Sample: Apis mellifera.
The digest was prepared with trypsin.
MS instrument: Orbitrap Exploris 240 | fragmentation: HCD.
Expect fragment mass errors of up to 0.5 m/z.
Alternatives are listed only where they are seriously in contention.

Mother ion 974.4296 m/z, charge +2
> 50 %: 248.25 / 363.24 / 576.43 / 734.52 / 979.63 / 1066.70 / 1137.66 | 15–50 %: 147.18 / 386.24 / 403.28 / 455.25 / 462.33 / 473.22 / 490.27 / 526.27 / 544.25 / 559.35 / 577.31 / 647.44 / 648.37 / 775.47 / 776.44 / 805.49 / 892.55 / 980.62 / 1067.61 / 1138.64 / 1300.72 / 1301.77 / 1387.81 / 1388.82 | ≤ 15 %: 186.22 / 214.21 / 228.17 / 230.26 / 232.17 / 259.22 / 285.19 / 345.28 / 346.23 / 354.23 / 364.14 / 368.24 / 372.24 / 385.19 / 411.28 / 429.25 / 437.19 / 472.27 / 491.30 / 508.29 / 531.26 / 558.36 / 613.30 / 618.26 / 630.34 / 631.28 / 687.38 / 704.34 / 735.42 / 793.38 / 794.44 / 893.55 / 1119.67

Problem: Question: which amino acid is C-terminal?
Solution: Lysine [K].

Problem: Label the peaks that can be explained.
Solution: 147.18 = y1 +K, 248.25 = y2 +T, 363.24 = y3 +D, 462.33 = y4 +V, 576.43 = y5 +N, 647.44 = y6 +A, 734.52 = y7 +S, 805.49 = y8 +A, 892.55 = y9 +S, 979.63 = y10 +S, 490.27 = y10++, 1066.70 = y11 +S, 1137.66 = y12 +A, 1300.72 = y13 +Y, 1387.81 = y14 +S, 648.37 = b8, 230.26 = y2-H2O, 345.28 = y3-H2O, 558.36 = y5-H2O, 559.35 = y5-NH3, 1119.67 = y12-H2O, 228.17 = b3-H2O, 285.19 = b4-H2O, 372.24 = b5-H2O, 429.25 = b6-H2O, 544.25 = b7-NH3, 630.34 = b8-H2O, 793.38 = b9-H2O, 364.14 = y3 M+1, 577.31 = y5 M+1, 735.42 = y7 M+1, 893.55 = y9 M+1, 980.62 = y10 M+1, 1067.61 = y11 M+1, 1138.64 = y12 M+1, 1301.77 = y13 M+1, 1388.82 = y14 M+1

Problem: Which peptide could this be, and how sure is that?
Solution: ASSGSGNSYASSSASANVDTK
Certainty: 99%

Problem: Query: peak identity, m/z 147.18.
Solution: Ion y1 is the peak at m/z 147.18: the last residue (K), charge 1+.